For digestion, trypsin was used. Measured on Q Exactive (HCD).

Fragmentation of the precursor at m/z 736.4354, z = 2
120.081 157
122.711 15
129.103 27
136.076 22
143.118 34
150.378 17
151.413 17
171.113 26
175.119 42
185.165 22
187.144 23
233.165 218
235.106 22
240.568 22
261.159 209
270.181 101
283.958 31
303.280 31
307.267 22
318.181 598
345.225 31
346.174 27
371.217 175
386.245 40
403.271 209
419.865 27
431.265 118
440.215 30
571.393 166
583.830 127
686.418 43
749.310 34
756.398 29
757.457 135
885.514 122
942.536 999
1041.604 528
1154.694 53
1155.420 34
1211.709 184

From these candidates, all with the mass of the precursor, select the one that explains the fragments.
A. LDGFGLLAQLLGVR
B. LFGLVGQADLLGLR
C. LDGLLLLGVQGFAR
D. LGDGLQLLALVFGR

Select B (LFGLVGQADLLGLR).

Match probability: 99%
Peak identities:
mz,ion
120.081,F immonium
143.118,int. GL-CO
171.113,int. GL
175.119,y1
233.165,a2
261.159,b2
270.181,int. GLV
318.181,b3
345.225,y3
403.271,a4
431.265,b4
571.393,y5
686.418,y6
757.457,y7
885.514,y8
942.536,y9
1041.604,y10
1154.694,y11
1211.709,y12